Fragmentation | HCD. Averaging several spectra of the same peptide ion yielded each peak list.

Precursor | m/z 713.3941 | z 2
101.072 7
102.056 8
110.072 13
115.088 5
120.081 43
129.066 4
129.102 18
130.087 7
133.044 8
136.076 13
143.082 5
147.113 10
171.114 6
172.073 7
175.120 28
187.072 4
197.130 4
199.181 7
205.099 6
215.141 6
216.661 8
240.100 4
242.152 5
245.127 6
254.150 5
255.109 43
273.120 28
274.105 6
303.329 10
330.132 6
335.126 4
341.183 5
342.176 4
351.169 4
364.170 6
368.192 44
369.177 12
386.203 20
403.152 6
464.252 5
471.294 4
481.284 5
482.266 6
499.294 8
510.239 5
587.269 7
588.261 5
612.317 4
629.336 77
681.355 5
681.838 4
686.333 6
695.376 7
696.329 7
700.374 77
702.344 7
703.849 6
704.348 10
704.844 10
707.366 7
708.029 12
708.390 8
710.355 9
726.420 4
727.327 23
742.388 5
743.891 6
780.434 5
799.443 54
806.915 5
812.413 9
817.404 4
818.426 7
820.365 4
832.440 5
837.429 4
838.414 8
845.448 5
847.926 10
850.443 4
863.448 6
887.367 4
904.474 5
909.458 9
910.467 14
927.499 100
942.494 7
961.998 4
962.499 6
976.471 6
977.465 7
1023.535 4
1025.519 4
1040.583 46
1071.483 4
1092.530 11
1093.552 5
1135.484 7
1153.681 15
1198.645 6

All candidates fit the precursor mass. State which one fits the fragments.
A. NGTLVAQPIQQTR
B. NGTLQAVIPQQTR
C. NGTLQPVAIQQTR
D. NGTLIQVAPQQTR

D
The number of matched b and y ions is 6 for A, 7 for B, 7 for C and 13 for D.

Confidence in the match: near certain
Ion assignments:
m/z 101.072: Q immonium
m/z 171.114: internal-VA
m/z 172.073: b(2)
m/z 175.120: y(1)
m/z 197.130: internal-TL-18
m/z 215.141: internal-TL
m/z 242.152: internal-IQ
m/z 245.127: a(3)
m/z 255.109: b(3)-18
m/z 273.120: b(3)
m/z 342.176: y(6)-17^2
m/z 368.192: b(4)-18
m/z 369.177: b(4)-17
m/z 386.203: b(4)
m/z 464.252: y(8)^2
m/z 471.294: a(5)
m/z 481.284: b(5)-18
m/z 482.266: b(5)-17
m/z 499.294: b(5)
m/z 612.317: y(5)-17
m/z 629.336: y(5)
m/z 700.374: y(6)
m/z 726.420: b(7)
m/z 780.434: b(8)-17
m/z 799.443: y(7)
m/z 910.467: y(8)-17
m/z 927.499: y(8)
m/z 1040.583: y(9)
m/z 1153.681: y(10)